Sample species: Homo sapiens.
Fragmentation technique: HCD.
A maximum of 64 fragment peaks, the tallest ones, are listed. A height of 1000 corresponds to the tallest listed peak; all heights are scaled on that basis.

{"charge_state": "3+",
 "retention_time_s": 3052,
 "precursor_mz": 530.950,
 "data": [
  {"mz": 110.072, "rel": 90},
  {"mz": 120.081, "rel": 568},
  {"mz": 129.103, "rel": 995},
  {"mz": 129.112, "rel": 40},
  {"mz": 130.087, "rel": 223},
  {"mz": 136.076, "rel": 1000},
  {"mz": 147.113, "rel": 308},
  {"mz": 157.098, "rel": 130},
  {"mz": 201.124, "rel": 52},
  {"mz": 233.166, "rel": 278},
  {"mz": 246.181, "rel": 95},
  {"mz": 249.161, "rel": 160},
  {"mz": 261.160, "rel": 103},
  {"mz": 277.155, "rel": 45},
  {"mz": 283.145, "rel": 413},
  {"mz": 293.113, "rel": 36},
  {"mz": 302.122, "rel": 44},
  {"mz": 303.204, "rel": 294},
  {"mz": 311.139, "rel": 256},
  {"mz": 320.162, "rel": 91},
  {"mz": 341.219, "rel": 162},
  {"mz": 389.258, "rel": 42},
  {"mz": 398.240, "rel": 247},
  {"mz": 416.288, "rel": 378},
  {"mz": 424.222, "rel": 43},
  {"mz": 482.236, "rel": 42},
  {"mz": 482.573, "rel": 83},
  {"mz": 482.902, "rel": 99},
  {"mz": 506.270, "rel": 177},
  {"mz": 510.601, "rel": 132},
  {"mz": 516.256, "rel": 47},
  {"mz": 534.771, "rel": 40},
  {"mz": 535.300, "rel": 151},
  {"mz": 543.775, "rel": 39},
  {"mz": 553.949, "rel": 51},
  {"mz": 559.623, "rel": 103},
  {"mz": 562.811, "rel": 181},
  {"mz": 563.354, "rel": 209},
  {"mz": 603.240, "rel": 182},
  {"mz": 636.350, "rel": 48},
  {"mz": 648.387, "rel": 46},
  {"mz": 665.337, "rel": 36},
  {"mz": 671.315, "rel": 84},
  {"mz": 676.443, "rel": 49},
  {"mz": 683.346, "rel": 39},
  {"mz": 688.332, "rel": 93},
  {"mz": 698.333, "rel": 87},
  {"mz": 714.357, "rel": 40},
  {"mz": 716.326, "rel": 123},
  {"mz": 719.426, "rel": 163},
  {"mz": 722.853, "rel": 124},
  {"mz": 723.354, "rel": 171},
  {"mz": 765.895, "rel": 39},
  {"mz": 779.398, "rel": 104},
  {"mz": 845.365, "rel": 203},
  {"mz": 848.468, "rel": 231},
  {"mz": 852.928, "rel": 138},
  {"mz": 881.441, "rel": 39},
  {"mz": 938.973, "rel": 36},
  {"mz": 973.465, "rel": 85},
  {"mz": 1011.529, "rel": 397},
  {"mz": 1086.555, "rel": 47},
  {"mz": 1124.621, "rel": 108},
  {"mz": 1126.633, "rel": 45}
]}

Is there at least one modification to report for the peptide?
No, nothing to report.

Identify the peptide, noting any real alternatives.
1. GVYFLYEALHGPPK: 99%

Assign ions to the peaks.
147.113 y1+, 341.219 y3+, 398.240 y4+, 535.300 y5+, 648.387 y6+, 719.426 y7+, 848.468 y8+, 1011.529 y9+, 506.270 y9++, 1124.621 y10+, 562.811 y10++, 636.350 y11++, 157.098 b2+, 320.162 b3+, 130.087 y1-NH3+, 665.337 b12-H2O++, 129.103 a2+, 233.166 FL-CO internal, 249.161 LY-CO internal, 261.160 FL internal, 277.155 LY internal, 283.145 YF-CO internal, 293.113 YE internal, 311.139 YF internal, 424.222 YFL internal, 110.072 Imm-H, 120.081 Imm-F, 136.076 Imm-Y